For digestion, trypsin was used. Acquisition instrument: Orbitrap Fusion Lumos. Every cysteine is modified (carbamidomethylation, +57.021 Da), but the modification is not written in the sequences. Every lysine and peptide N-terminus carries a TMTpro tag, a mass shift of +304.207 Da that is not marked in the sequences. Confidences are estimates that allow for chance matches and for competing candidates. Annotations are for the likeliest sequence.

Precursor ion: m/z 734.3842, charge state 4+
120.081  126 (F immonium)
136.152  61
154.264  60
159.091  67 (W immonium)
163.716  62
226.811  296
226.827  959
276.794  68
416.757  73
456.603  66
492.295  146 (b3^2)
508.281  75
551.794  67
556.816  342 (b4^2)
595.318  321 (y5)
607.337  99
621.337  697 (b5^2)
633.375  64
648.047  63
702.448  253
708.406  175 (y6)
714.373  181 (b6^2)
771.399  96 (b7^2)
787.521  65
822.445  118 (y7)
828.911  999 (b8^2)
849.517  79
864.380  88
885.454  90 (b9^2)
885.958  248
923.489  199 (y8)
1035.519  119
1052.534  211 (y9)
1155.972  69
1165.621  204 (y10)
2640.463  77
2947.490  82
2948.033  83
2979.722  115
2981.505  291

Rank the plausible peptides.
  MKDEEWNDIIETNLSSVFR (prob. 0.99)

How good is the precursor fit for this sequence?
That is an error of -0.4 ppm, since the calculated m/z is 734.3845.